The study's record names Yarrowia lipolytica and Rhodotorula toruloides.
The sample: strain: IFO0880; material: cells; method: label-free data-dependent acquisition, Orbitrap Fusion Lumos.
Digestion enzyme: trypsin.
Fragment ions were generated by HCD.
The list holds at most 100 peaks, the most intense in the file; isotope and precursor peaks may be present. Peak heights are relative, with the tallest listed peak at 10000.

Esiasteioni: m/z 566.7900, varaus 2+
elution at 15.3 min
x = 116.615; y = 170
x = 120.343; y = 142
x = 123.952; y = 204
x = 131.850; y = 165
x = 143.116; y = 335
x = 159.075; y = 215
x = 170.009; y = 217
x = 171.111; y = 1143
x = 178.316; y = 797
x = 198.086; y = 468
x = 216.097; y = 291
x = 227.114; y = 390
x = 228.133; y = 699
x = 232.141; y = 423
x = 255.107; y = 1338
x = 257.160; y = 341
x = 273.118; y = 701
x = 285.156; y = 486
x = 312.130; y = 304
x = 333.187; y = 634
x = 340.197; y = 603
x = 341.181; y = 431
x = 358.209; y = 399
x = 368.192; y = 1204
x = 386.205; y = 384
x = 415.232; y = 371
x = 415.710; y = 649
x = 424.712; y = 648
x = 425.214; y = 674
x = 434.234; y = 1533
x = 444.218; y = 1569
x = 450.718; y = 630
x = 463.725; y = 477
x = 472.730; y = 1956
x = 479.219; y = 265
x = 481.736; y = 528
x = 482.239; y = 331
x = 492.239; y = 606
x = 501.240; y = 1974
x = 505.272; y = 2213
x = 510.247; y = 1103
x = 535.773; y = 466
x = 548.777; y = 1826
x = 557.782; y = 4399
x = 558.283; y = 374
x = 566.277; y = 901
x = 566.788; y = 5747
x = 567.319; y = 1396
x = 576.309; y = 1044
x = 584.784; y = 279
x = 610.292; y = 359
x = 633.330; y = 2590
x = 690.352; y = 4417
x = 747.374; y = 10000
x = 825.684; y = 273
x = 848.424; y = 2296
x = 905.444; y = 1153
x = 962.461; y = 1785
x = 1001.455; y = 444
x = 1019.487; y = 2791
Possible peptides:
1) LGGGTGGGAATTGR (0.99)
Modified residues: none | Intensity explained: 82% | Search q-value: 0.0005 | Protein match: Proteophosphoglycan ppg4 (FGENESH: predicted gene_13.113, A0A0K3CP05) | Protein positions: 652-665 | Organism: Rhodotorula toruloides | Neutral mass: 1131.565 Da | Order not fixed by the main ion series: G13-R14
Peak labels:
y9: 747.374
prec 2+: 566.788
y8: 690.352
prec-H2O 2+: 557.782
y13: 1019.487
y7: 633.330
y10: 848.424
y5: 505.272
y13-H2O 2+: 501.240
y12-H2O 2+: 472.730
y12: 962.461
y11-H2O 2+: 444.218
y4: 434.234
b5-H2O: 368.192
y11: 905.444
b2: 171.111
y13 2+: 510.247
y6: 576.309
internal GGGT: 273.118
b3: 228.133
b6-H2O: 425.214
y10-H2O 2+: 415.710
y10 2+: 424.712
y3: 333.187
y12 2+: 481.736
b4: 285.156
internal GGT-H2O: 198.086
y2: 232.141
a5: 358.209
b5: 386.205
prec-H2O 2+ iso1: 558.283
b9-H2O: 610.292
a4: 257.160
a2: 143.116
y12 2+ iso1: 482.239
internal GGT: 216.097
internal GT: 159.075